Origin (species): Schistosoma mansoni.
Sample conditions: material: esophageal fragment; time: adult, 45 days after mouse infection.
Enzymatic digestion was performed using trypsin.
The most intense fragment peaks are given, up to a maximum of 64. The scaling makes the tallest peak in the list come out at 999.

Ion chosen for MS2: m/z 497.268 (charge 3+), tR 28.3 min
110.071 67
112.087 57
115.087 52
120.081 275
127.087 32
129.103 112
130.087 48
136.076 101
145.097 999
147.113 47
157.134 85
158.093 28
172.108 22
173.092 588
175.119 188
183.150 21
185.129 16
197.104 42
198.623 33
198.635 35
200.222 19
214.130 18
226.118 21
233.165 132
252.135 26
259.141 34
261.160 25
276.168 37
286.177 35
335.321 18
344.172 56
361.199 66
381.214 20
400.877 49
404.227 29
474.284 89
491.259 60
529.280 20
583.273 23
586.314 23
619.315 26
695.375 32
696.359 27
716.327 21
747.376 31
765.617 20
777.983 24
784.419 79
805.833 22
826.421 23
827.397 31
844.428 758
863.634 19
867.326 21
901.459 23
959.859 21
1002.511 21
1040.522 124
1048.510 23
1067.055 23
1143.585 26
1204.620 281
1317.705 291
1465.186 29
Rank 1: TALFGRPQQSQTR
Posterior probability: 99%
Mods: none
Chemical formula: C63H104N22O20
Bond coverage: 10 of 12
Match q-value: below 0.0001
Protein's organism: Schistosoma mansoni
Residues whose order the peaks leave open: T1-A2, G5-R6
Peak assignments:
112.087 → Imm-R-NH3
120.081 → Imm-F
145.097 → a2
157.134 → internal AL-CO
158.093 → y1-NH3
173.092 → b2
175.119 → y1
185.129 → internal AL
214.130 → internal GR
226.118 → internal PQ
233.165 → internal LF-CO
259.141 → y2-NH3
261.160 → internal LF
276.168 → y2
286.177 → b3
361.199 → internal FGR
404.227 → y3
474.284 → internal LFGR
491.259 → y4
529.280 → y9 2+
619.315 → y5
747.376 → y6
826.421 → y7-H2O
827.397 → y7-NH3
844.428 → y7
1040.522 → y9-NH3
1204.620 → y10
1317.705 → y11